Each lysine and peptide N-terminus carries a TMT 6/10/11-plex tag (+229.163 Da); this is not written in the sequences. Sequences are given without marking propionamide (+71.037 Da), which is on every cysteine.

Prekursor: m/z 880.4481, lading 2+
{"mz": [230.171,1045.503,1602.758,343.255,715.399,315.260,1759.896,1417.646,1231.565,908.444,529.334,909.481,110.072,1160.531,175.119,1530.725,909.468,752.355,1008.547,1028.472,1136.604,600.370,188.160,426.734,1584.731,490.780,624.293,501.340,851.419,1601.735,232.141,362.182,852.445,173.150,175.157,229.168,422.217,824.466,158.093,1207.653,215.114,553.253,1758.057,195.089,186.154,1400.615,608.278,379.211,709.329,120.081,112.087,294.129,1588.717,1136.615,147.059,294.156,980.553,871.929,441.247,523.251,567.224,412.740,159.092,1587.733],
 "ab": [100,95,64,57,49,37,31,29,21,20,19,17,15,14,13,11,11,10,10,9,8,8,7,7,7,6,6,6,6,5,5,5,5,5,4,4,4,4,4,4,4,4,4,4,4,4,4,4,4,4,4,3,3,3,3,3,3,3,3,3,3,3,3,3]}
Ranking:
  LWADHGVQACFGR	secure
Molecular formula: C76[13C]4H119N22[15N]O20S | Calculated monoisotopic mass: 1758.8827 Da | Mass error: -0.6 ppm | Explained intensity: 78% | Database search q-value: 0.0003 | Protein match: Guanine nucleotide-binding protein G(i) subunit alpha-2 (Gnai2, P08752) | Protein's organism: Mus musculus | Precursor neutral mass: 1758.882 Da | Order not shown by the fragments: none
Fragment ions: 175.119 [y1] | 232.141 [y2] | 379.211 [y3] | 553.253 [y4] | 624.293 [y5] | 752.355 [y6] | 851.419 [y7] | 908.444 [y8] | 1045.503 [y9] | 523.251 [y9++] | 1160.531 [y10] | 1231.565 [y11] | 1417.646 [y12] | 709.329 [y12++] | 343.255 [b1] | 529.334 [b2] | 600.370 [b3] | 715.399 [b4] | 909.481 [b6] | 1008.547 [b7] | 1136.604 [b8] | 1207.653 [b9] | 158.093 [y1-NH3] | 215.114 [y2-NH3] | 362.182 [y3-NH3] | 1028.472 [y9-NH3] | 1400.615 [y12-NH3] | 315.260 [a1] | 501.340 [a2] | 980.553 [a7] | 1759.896 [precursor] | 195.089 [int(HG)] | 294.156 [int(HGV)] | 422.217 [int(HGVQ)] | 110.072 [imm. H] | 112.087 [imm. R-NH3] | 120.081 [imm. F] | 159.092 [imm. W] | 230.171 [tag ion]

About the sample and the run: Biological source: Mus musculus. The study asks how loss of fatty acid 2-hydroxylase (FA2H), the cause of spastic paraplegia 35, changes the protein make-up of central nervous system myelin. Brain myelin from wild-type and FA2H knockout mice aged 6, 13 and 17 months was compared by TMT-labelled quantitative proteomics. The protease used was trypsin. MS/MS acquired on LTQ Orbitrap Velos. Fragment m/z values are singly charged equivalents where a charge could be assigned, and as recorded otherwise.